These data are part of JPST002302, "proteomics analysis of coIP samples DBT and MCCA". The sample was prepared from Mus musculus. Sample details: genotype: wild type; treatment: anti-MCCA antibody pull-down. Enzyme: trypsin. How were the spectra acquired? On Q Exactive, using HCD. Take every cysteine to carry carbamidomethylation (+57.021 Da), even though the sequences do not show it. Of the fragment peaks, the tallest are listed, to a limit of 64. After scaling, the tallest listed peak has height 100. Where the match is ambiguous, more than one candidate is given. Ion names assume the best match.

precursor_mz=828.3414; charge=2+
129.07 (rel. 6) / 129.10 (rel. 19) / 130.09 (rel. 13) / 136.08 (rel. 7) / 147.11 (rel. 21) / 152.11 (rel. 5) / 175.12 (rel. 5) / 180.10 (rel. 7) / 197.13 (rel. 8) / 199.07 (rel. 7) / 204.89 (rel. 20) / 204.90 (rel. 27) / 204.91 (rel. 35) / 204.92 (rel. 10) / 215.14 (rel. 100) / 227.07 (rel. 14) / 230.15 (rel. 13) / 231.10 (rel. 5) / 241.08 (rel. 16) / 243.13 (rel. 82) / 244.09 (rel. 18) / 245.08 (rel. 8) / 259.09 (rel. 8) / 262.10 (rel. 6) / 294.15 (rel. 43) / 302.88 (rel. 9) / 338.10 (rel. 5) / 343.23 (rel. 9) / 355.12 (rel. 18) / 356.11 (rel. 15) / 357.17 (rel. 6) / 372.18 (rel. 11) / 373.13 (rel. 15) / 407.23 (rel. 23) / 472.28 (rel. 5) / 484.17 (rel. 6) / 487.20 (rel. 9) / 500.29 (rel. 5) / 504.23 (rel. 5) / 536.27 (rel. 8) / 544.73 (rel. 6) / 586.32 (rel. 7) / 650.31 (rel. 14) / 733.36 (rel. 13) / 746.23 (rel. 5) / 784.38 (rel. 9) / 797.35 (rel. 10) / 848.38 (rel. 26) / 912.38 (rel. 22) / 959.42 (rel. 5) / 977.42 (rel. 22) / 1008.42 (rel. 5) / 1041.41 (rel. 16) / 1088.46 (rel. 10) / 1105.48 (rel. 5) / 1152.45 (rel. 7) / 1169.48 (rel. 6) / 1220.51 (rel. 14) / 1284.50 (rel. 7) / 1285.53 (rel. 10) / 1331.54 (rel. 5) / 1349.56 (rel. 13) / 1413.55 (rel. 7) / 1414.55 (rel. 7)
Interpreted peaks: 129.10 is y1-H2O; 130.09 is y1-NH3; 147.11 is y1; 215.14 is a2; 227.07 is internal ED-H2O; 230.15 is y2-CH4SO; 231.10 is internal EE-CO; 241.08 is internal EE-H2O; 243.13 is b2; 244.09 is internal DQ; 245.08 is internal ED; 259.09 is internal EE; 294.15 is y2; 343.23 is y3-CH4SO; 355.12 is internal EDQ-H2O; 357.17 is internal NEL; 372.18 is b3; 373.13 is internal EDQ; 407.23 is y3; 472.28 is y4-CH4SO; 487.20 is b4; 536.27 is y4; 586.32 is y5-CH4SO; 650.31 is y5; 733.36 is y6-CH4SO; 797.35 is y6; 848.38 is y7-CH4SO; 912.38 is y7; 977.42 is y8-CH4SO; 1041.41 is y8; 1105.48 is y9-CH4SO; 1152.45 is y9-NH3; 1169.48 is y9; 1220.51 is y10-CH4SO; 1284.50 is y10; 1413.55 is y11; 1414.55 is y11 iso1
Peptide: LEEDQEDM(ox)NELM(ox)K
Conf.: 0.99
Mods: oxidation on M8 and oxidation on M12
Chemical formula: C65H106N16O30S2
Calculated monoisotopic mass: 1654.6702 Da
Mass error: -1.2 ppm
Intensity explained: 71%
Measured neutral mass: 1654.668 Da